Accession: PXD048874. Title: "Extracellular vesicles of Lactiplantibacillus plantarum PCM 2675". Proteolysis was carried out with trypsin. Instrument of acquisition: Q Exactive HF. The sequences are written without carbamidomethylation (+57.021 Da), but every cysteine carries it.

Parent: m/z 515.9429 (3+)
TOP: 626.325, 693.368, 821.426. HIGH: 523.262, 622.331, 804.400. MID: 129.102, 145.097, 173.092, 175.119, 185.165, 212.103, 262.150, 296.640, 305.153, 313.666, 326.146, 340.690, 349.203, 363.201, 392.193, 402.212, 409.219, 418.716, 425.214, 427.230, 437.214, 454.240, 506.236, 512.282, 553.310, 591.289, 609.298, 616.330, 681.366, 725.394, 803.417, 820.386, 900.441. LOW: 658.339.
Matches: {"TAKPNNVQAVNFSR": "99%"}
PTMs: none
Chemical formula: C66H108N22O21
Calculated mass: 1544.8059 Da
Mass error: +0.6 ppm
Backbone bonds with an ion: 10 of 13
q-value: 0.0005
Neutral mass: 1544.807 Da
Order not fixed by the main ion series: T1-A2, K3-N5
Marked peaks: [(175.119, "y(1)"), (262.150, "y(2)"), (409.219, "y(3)"), (523.262, "y(4)"), (622.331, "y(5)"), (693.368, "y(6)"), (821.426, "y(7)"), (173.092, "b(2)"), (512.282, "b(5)"), (626.325, "b(6)"), (313.666, "b(6)++"), (725.394, "b(7)"), (363.201, "b(7)++"), (427.230, "b(8)++"), (392.193, "y(3)-NH3"), (506.236, "y(4)-NH3"), (803.417, "y(7)-H2O"), (804.400, "y(7)-NH3"), (402.212, "y(7)-H2O++"), (609.298, "b(6)-NH3"), (305.153, "b(6)-NH3++"), (418.716, "b(8)-NH3++"), (454.240, "b(9)-NH3++"), (145.097, "a(2)"), (212.103, "internal PN"), (326.146, "internal PNN"), (425.214, "internal PNNV")]